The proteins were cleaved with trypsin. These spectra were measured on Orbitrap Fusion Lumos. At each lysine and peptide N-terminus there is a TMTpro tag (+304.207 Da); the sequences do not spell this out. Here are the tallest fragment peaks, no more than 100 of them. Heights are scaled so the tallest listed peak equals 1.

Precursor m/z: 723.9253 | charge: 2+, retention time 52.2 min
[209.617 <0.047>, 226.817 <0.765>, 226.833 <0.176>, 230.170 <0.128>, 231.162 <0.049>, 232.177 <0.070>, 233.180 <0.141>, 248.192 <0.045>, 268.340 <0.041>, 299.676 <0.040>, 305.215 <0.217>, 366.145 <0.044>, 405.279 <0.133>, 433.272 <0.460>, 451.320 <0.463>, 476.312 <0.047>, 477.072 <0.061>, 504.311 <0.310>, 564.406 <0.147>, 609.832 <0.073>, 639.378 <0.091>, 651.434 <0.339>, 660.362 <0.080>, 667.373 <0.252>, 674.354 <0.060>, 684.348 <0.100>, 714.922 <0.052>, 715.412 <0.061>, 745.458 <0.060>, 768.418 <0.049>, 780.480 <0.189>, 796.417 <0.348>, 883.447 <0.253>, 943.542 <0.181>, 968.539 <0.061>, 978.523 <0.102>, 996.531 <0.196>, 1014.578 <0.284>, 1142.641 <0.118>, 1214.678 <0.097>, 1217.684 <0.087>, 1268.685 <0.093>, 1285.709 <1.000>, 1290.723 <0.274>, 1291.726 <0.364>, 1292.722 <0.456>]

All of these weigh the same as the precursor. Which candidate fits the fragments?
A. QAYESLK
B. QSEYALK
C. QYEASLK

A fits best. Matching b and y ions: 12 for A, 6 for B and 8 for C.

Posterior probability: 0.99
Fragment assignments: 451.32 [y1]; 564.41 [y2]; 651.43 [y3]; 780.48 [y4]; 943.54 [y5]; 1014.58 [y6]; 433.27 [b1]; 504.31 [b2]; 667.37 [b3]; 796.42 [b4]; 883.45 [b5]; 996.53 [b6]; 978.52 [b6-H2O]; 405.28 [a1]; 476.31 [a2]; 639.38 [a3]; 768.42 [a4]; 968.54 [a6]; 714.92 [precursor-H2O++]; 715.41 [precursor-NH3++]; 305.22 [intact tag]